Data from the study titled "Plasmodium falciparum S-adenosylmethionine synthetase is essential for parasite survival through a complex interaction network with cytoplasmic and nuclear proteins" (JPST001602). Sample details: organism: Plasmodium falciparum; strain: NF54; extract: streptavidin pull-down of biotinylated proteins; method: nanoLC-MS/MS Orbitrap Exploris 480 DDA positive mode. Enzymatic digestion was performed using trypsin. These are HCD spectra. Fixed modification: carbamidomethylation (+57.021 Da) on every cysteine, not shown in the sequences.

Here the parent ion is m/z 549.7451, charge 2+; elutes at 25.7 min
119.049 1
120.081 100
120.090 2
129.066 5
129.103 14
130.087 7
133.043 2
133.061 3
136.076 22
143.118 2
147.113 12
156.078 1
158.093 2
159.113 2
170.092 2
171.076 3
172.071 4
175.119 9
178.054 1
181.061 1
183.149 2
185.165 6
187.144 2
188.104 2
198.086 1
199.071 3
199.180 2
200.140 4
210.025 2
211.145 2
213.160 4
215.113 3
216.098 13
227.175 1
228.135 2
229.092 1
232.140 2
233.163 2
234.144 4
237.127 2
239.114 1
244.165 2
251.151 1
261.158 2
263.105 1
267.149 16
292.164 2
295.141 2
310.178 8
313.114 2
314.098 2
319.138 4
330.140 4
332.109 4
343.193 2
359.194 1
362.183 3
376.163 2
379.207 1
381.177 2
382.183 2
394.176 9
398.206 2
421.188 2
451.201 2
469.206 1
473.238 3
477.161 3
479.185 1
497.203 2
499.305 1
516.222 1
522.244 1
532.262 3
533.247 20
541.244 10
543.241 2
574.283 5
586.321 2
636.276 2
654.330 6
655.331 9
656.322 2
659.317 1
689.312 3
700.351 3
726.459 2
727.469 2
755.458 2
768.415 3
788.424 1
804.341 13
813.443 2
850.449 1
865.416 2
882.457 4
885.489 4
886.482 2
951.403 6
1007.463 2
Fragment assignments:
120.081  Imm-F
136.076  Imm-Y
267.149  a2
129.103  y1-H2O
804.341  y6
147.113  y1
310.178  y2
130.087  y1-NH3
951.403  y7
574.283  y4
332.109  DDT internal
473.238  y3
689.312  y5
314.098  DDT-H2O internal
382.183  a3
295.141  b2
292.164  y2-H2O
Call: FFDDTYYK
Certainty: 0.99
Could also be: none
PTMs: none
Error: +4.6 ppm
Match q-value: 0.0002
Residues the ladder does not order: none